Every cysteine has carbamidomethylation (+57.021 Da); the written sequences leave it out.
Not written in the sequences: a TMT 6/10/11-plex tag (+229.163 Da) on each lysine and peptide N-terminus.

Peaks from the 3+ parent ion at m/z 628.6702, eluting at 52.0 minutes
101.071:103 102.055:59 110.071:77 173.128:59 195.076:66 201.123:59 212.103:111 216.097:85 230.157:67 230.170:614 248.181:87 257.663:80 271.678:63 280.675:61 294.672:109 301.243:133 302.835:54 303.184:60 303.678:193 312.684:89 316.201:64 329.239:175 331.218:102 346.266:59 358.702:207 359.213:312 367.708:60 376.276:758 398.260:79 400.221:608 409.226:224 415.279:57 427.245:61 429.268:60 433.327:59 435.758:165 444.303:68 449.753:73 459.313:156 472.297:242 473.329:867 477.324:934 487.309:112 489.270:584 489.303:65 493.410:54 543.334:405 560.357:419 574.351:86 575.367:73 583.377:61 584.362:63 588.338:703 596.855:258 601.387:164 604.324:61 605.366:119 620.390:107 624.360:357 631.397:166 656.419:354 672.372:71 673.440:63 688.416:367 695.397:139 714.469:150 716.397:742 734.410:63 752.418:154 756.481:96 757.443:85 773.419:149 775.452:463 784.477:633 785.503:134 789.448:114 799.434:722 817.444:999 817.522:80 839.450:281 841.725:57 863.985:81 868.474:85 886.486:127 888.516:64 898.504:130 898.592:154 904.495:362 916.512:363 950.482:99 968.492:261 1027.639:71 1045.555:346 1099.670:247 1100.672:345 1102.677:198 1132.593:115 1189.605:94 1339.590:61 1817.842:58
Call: VCVQTVESGAM[Oxidation]TK (secure, 99%)
Modifications: oxidation on M11
Error: -0.6 ppm
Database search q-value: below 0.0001
From protein: Isocitrate dehydrogenase [NADP] (IDH2, A0ABI7YM89)
Taxon: Felis catus
Measured neutral mass: 1882.989 Da
Order not fixed by the main ion series: none
Annotated peaks: 817.444 (b5) | 477.324 (y2) | 376.276 (y1) | 716.397 (b4) | 799.434 (b5-H2O) | 588.338 (b3) | 230.170 (whole tag) | 489.270 (b2) | 775.452 (y6-CH4SO) | 560.357 (y3-CH4SO) | 688.416 (y5-CH4SO) | 916.512 (b6) | 904.495 (y7-CH4SO) | 624.360 (y3) | 1045.555 (b7) | 839.450 (y6) | 968.492 (y7) | 303.678 (y3-H2O²⁺) | 329.239 (b1) | 631.397 (y4-CH4SO) | 459.313 (y2-H2O) | 752.418 (y5) | 695.397 (y4) | 301.243 (a1) | 898.504 (b6-H2O) | 1132.593 (b8) | 789.448 (a5) | 101.071 (immonium Q) | 950.482 (y7-H2O) | 1189.605 (b9) | 312.684 (y3²⁺) | 216.097 (internal SGA) | 230.157 (y2-H2O²⁺) | 888.516 (a6) | 734.410 (y5-H2O) | 367.708 (y5-H2O²⁺) | 201.123 (internal TV) | 173.128 (internal TV-CO) | 102.055 (immonium E)

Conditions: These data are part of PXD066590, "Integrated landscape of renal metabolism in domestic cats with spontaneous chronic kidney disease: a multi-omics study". Sample: Felis catus. Conditions of this sample: material: kidney medulla. Digest: trypsin. Measurements were performed with Orbitrap Fusion Lumos as the instrument.